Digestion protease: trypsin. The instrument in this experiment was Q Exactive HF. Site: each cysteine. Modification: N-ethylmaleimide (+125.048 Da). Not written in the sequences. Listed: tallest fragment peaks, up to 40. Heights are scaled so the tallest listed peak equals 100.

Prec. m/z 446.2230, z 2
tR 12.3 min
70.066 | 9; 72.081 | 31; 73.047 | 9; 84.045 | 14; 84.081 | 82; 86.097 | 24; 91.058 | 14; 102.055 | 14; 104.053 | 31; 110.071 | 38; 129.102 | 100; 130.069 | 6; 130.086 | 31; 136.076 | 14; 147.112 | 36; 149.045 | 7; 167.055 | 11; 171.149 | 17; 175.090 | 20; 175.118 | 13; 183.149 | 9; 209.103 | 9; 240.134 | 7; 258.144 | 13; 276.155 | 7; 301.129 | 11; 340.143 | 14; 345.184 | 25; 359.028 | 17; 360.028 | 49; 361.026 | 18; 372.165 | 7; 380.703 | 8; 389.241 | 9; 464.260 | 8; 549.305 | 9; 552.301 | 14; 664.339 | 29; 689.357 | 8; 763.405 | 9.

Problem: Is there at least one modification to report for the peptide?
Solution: No, there is none to report.

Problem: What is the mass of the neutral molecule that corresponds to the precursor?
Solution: 890.431 Da. Working: subtract the proton mass 1.00728 from the m/z, then multiply by 2.

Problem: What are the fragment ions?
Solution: 147.112 [y1 +K], 276.155 [y2 +E], 389.241 [y3 +L], 552.301 [y4 +Y], 689.357 [y5 +H], 345.184 [y5^2], 380.703 [y6^2 +A], 340.143 [b3 +MAH], 129.102 [y1-H2O], 130.086 [y1-NH3], 258.144 [y2-H2O], 175.090 [a2], 372.165 [int(AHY)], 84.045 [Imm-E-H2O], 84.081 [Imm-K-NH3], 86.097 [Imm-L/I], 102.055 [Imm-E], 104.053 [Imm-M], 110.071 [Imm-H], 136.076 [Imm-Y]

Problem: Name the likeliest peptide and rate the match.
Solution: MAHYLEK
ID confidence: confident

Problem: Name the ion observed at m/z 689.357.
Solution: Ion: y5. m/z: 689.357. Corresponds to the last 5 residues (HYLEK), charge 1+.